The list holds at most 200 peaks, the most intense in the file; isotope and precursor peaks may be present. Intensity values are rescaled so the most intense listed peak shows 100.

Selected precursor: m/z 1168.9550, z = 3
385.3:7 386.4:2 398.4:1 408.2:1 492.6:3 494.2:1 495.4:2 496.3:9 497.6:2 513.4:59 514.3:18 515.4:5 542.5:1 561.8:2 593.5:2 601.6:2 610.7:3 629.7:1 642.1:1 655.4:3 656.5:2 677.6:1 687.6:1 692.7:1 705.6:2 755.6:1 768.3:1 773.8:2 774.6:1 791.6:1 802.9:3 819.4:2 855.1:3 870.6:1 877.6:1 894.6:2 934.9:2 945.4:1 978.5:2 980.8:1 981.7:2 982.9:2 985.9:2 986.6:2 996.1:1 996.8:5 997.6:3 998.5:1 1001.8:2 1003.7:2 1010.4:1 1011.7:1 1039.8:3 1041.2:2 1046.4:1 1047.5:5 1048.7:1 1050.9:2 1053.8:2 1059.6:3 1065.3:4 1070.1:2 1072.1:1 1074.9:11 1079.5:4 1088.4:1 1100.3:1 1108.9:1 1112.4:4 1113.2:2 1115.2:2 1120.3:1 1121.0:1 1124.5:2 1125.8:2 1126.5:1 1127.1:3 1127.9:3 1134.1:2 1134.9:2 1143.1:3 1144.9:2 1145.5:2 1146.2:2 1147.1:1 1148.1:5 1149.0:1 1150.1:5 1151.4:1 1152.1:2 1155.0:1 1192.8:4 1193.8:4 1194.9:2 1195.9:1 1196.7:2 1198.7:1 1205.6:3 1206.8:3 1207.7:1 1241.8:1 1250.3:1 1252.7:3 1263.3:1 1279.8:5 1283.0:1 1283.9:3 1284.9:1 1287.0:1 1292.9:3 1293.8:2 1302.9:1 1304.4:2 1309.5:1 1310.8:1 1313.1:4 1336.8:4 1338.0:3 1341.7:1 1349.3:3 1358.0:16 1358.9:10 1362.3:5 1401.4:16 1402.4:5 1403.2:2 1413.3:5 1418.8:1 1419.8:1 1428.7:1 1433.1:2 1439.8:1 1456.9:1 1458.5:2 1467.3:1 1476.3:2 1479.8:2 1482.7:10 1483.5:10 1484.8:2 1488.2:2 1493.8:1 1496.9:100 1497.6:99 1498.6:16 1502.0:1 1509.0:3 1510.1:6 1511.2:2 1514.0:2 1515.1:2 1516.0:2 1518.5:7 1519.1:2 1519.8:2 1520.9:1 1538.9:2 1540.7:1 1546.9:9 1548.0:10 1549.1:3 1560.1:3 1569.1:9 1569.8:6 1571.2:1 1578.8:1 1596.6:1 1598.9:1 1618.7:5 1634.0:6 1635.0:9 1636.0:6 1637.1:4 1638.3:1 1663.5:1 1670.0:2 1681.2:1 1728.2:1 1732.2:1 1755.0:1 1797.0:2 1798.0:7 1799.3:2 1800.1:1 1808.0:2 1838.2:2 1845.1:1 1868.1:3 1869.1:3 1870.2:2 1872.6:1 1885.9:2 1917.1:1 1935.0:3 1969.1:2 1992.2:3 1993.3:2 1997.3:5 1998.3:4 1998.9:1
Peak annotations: no assignments
Proposed sequence: unassigned
Precursor neutral mass: 3503.843 Da

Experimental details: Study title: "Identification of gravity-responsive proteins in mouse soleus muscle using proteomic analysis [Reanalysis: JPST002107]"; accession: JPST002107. Sample from Mus musculus. Enzyme: trypsin. MS2 spectra: CID, acquired on LTQ Orbitrap Elite. Expect fragment mass errors of up to 0.5 m/z.